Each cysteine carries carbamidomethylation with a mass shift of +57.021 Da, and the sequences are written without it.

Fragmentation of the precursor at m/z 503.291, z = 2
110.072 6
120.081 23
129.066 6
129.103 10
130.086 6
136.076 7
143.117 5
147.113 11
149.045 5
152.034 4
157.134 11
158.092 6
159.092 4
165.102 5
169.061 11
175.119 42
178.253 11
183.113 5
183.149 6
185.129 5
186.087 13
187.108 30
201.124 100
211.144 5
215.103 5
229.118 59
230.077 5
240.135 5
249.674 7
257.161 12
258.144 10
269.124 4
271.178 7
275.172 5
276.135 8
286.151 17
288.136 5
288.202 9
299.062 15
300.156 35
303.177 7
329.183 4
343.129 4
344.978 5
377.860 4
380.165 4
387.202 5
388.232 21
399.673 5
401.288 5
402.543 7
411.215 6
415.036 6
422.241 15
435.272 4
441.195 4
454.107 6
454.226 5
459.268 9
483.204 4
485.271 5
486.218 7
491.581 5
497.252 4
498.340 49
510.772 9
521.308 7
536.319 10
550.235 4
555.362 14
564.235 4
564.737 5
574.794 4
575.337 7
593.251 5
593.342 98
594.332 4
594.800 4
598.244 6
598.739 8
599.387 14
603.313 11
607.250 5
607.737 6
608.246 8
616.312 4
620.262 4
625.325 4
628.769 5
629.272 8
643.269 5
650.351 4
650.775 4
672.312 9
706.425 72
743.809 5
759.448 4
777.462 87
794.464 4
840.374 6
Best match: DLALGTFLR
Confidence in the match: 0.99
PTMs: none | Molecular formula: C46H76N12O13 | Theoretical neutral mass: 1004.5655 Da | Backbone bonds with an ion: 7 of 8 | Precursor neutral mass: 1004.567 Da | Residues whose order the peaks leave open: D1-L2
Fragment assignments:
| m/z | ion |
|---|---|
| 201.124 | a2 |
| 593.342 | y5 |
| 777.462 | y7 |
| 706.425 | y6 |
| 229.118 | b2 |
| 175.119 | y1 |
| 300.156 | b3 |
| 120.081 | imm(F) |
| 157.134 | int(LA-CO) |
| 536.319 | y4 |
| 288.202 | y2 |
| 271.178 | y2-NH3 |
| 158.092 | y1-NH3 |
| 185.129 | int(LA) |
| 435.272 | y3 |
| 759.448 | y7-H2O |

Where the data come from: Taxonomy: Moorella thermoacetica ATCC 39073. Proteolysis was carried out with trypsin. Tandem mass spectra were obtained on Orbitrap Fusion Lumos by means of HCD fragmentation.